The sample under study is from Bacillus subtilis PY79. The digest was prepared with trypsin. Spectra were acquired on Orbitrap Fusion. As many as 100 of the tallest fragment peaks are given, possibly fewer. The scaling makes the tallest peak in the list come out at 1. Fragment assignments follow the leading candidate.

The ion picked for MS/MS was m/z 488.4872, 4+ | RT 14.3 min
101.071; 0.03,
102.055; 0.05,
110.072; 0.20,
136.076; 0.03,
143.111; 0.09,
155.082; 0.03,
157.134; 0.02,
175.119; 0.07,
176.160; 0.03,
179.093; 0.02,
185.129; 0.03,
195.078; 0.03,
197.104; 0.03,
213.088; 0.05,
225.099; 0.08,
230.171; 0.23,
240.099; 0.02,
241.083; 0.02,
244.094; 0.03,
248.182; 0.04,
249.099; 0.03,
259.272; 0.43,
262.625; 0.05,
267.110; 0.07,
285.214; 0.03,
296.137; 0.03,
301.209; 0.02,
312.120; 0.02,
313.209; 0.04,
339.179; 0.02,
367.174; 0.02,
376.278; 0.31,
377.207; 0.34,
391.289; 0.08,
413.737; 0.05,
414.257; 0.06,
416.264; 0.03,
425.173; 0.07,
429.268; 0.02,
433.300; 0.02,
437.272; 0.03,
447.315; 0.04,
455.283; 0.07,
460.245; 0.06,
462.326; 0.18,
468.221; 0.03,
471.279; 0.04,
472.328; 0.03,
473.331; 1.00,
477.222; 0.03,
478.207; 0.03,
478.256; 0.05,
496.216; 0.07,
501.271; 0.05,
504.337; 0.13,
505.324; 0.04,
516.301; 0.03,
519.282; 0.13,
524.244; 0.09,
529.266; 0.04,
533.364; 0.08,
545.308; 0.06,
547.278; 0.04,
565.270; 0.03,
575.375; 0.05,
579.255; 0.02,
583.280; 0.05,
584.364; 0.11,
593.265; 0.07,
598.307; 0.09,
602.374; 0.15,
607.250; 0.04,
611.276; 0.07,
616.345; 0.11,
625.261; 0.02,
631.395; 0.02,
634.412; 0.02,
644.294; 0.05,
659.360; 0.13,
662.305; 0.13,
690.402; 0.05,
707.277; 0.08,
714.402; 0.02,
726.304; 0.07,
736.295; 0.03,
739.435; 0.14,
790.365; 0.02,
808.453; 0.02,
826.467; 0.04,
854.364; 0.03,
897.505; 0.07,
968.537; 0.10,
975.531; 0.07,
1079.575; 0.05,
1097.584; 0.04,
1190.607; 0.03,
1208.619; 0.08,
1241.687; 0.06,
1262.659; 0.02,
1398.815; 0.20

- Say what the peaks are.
  376.278: y1 +K[TMT6plex]; 473.331: y2 +P; 602.374: y3 +E; 739.435: y4 +H; 826.467: y5 +S; 413.737: y5++; 897.505: y6 +A; 968.537: y7 +A; 1097.584: y8 +E; 377.207: b1 +[TMT6plex]-M[Oxidation]; 524.244: b2 +M[Oxidation]; 611.276: b3 +S; 726.304: b4 +D; 854.364: b5 +Q; 584.364: y3-H2O; 808.453: y5-H2O; 1079.575: y8-H2O; 1208.619: y9-NH3; 460.245: b2-CH4SO; 547.278: b3-CH4SO; 593.265: b3-H2O; 662.305: b4-CH4SO; 790.365: b5-CH4SO; 583.280: a3; 197.104: int. SH-CO; 225.099: int. SH; 244.094: int. DQ; 249.099: int. HE-H2O; 267.110: int. HE; 296.137: int. ASH; 367.174: int. AASH; 101.071: immonium Q; 102.055: immonium E; 110.072: immonium H; 230.171: whole tag

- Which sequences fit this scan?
  1) [TMT6plex]-M[Oxidation]M[Oxidation]SDQEAASHEPK[TMT6plex] (almost certain, 99%)